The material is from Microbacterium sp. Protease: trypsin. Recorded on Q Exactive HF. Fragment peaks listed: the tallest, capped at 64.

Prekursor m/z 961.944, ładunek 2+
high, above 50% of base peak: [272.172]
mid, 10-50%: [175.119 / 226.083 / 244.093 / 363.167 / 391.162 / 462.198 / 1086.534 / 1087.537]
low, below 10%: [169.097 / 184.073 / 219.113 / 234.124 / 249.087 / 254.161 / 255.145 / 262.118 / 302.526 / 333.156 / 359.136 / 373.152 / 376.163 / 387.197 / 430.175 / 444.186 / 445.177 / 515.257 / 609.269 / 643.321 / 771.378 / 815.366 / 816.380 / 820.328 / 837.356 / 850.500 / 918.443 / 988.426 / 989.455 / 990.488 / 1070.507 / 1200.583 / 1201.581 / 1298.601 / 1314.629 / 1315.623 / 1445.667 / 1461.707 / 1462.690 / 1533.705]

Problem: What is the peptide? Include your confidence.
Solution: (ac)-SNFAFNNPAFQQQDPR
Assignment confidence: 0.99

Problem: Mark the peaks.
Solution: 169.10 internal PA; 175.12 y1; 219.11 internal FA; 226.08 b2-H2O; 234.12 internal NF-CO; 244.09 b2; 254.16 y2-H2O; 255.15 y2-NH3; 262.12 internal NF; 272.17 y2; 333.16 internal NFA; 363.17 a3; 373.15 b3-H2O; 376.16 internal FNN; 387.20 y3; 391.16 b3; 444.19 b4-H2O; 445.18 b4-NH3; 462.20 b4; 515.26 y4; 609.27 b5; 643.32 y5; 771.38 y6; 820.33 b7-NH3; 837.36 b7; 918.44 y7; 988.43 b9-NH3; 1086.53 y9; 1087.54 y9+i; 1200.58 y10; 1201.58 y10+i; 1314.63 y11

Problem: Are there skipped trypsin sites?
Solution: Count: 0.

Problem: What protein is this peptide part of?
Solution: Bax inhibitor-1/YccA family protein (PWF71_04670, A0AAJ5VCX9, Microbacterium maritypicum), residues 2 to 17 (shared; other genes: 2).

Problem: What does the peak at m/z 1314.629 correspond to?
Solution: You are looking at y11 at m/z 1314.629, which corresponds to the last 11 residues (NNPAFQQQDPR), charge 1+.

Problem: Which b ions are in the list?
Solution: b2, b3, b4, b5 and b7.